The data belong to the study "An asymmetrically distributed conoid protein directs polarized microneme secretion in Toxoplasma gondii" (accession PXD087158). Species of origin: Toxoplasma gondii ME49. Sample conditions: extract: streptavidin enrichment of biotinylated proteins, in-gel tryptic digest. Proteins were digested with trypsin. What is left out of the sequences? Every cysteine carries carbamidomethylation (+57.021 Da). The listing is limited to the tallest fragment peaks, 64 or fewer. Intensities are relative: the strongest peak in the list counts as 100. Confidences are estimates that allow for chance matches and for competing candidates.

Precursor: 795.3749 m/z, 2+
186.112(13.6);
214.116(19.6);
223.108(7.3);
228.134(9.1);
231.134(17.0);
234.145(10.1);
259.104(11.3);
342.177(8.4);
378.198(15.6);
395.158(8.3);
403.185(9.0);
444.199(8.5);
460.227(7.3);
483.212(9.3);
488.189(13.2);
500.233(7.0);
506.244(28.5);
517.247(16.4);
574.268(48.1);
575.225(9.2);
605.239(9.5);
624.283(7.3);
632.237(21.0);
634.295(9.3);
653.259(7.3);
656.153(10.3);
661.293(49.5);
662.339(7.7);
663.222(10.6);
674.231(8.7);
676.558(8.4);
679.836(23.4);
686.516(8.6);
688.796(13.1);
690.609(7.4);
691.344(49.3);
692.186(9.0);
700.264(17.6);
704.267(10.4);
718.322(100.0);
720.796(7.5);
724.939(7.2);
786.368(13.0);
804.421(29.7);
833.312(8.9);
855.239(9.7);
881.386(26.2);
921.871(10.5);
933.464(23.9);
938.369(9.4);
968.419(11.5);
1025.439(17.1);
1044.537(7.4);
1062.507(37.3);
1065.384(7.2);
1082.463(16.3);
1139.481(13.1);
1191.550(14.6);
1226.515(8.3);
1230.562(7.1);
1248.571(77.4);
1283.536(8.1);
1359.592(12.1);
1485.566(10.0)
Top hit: GGVQGEEELGQGAGSSK, 99%
Formula: C63H104N20O28
Intensity explained: 30%
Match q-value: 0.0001
Protein: Uncharacterized protein (TGME49_245560, S8G005)
Position in protein: 1172-1188
Protein's organism: Toxoplasma gondii
Peak annotations: {"b3": 214.116, "y2": 234.145, "b4": 342.177, "y4": 378.198, "y8": 691.344, "precursor-H2O^2+": 786.368, "y9": 804.421, "y10": 933.464, "y11": 1062.507, "y12": 1191.550, "y13-H2O": 1230.562, "y13": 1248.571, "y14-NH3": 1359.592}
Likely co-fragmented peptide: GGGGGGYGSGGSSYGSGGGSYGSGGGGGGGR, charge 3, m/z 795.32; its peaks: y6 460.227, y7 517.247, y8 574.268, y10 718.322, y11 881.386, y12 968.419, y13 1025.439, y14 1082.463, y15 1139.481, y16 1226.515, y17 1283.536